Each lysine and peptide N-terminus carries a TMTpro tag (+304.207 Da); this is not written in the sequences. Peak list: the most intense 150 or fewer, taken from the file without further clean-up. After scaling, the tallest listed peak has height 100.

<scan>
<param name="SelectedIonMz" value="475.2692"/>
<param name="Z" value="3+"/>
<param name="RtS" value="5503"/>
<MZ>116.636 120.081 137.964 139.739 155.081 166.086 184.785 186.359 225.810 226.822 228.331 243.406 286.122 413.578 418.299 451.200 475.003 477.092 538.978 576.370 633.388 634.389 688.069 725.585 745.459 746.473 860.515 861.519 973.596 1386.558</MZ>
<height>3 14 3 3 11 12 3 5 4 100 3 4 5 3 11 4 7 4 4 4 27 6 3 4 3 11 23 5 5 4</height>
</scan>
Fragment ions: 166.086 -> y1 +F, 451.200 -> y4 +PGM, 418.299 -> b1 +I, 576.370 -> b3 +TG, 633.388 -> b4 +G, 746.473 -> b5 +L, 860.515 -> b6 +N, 973.596 -> b7 +I, 286.122 -> int. PGM, 120.081 -> Imm-F, 634.389 -> b4 iso1, 861.519 -> b6 iso1
Leading candidate: ITGGLNIPGMF (0.99)
Modified residues: only the fixed ones; Formula: C59[13C]7H107N13[15N]2O17S; Theoretical neutral mass: 1422.7866 Da; Bonds covered: 7 of 10; Source protein: Nucleoid-associated protein Bd3732 (Bd3732, Q6MH31); Protein positions: 97-107; Species: Bdellovibrio bacteriovorus; Neutral mass: 1422.786 Da

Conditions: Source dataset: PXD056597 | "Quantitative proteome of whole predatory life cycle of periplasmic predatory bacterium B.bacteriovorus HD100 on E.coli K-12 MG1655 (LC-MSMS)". Sample source (organism): Bdellovibrio bacteriovorus HD100. Conditions of this sample: strain: HD100 and K-12 MG1655; material: cell pellet; genotype: wild type; medium: Ca/HEPES buffer. Digestion: trypsin. The instrument used was Orbitrap Fusion Lumos.